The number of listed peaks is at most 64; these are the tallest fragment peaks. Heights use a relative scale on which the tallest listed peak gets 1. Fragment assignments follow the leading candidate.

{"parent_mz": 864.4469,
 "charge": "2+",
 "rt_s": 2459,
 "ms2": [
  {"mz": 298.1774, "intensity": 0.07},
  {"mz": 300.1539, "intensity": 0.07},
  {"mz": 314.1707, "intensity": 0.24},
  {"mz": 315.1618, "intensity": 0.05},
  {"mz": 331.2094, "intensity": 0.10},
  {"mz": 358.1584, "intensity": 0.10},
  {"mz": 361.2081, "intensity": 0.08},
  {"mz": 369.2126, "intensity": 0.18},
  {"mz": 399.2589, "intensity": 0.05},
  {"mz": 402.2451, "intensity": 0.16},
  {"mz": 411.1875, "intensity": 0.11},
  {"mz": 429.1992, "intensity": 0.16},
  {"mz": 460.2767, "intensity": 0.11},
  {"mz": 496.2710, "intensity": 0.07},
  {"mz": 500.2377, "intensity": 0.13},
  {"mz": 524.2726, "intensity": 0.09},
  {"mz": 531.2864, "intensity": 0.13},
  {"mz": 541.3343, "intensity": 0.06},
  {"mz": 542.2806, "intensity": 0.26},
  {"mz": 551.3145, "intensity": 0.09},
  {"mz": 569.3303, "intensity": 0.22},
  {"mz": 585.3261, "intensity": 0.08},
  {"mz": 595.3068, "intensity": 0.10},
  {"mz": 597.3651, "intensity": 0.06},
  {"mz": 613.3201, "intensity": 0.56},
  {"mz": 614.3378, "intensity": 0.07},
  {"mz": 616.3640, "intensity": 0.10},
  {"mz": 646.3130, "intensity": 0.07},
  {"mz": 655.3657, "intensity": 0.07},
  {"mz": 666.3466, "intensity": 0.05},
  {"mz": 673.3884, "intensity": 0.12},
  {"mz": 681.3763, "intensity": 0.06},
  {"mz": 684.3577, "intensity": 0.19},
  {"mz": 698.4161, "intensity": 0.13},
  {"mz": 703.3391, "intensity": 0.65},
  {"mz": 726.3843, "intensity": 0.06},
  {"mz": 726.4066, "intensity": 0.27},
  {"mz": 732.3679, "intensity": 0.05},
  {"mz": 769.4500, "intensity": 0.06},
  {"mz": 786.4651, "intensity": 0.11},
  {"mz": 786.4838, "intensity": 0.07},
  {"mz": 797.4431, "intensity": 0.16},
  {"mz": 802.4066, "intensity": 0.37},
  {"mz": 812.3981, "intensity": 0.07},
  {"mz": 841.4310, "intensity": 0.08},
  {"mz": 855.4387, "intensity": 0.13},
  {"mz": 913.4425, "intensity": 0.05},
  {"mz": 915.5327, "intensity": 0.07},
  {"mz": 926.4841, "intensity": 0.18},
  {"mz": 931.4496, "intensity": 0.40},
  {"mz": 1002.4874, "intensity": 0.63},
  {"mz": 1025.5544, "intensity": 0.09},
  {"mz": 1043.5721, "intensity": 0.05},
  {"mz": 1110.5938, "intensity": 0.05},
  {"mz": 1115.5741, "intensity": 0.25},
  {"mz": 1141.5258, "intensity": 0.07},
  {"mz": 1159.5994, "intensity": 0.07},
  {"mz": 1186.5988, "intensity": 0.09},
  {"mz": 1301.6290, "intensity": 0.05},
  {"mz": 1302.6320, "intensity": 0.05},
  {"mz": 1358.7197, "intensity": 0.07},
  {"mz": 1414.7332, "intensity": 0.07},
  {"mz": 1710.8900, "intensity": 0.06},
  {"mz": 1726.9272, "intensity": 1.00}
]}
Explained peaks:
- y3+, 331.2094
- y4+, 402.2451
- y5+, 531.2864
- y6+, 646.3130
- y7+, 703.3391
- y8+, 802.4066
- y9+, 931.4496
- y10+, 1002.4874
- y11+, 1115.5741
- y12+, 1186.5988
- y13+, 1301.6290
- y14+, 1414.7332
- b3+, 314.1707
- b5+, 542.2806
- b6+, 613.3201
- b7+, 726.4066
- b8+, 797.4431
- b9+, 926.4841
- b10+, 1025.5544
- y9-H2O+, 913.4425
- b5-H2O+, 524.2726
- b6-H2O+, 595.3068
- a6+, 585.3261
- a8+, 769.4500
- prec-H2O++, 855.4387
- internal LDA, 300.1539
- internal ELD, 358.1584
- internal AELD, 429.1992
- y13+ isotope, 1302.6320
Plausible peptides:
* LAELDALAEVGDEAGVR [99%]
PTMs: none; Molecular formula: C73H122N20O28; Matched intensity: 59%; Protein: UDP-N-acetylglucosamine 4,6-dehydratase/UDP-D-quinovosamine 4-dehydrogenase (CCNA_03316, A0A0H3CEK5); Protein positions: 587-603; Taxon: Caulobacter vibrioides; Precursor neutral mass: 1726.879 Da; Residues whose order the peaks leave open: L1-E3, G15-R17

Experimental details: The biological material was derived from Caulobacter vibrioides NA1000. Recorded for this sample: strain: NA1000; material: whole cells. The digesting enzyme was trypsin. Run on timsTOF Pro.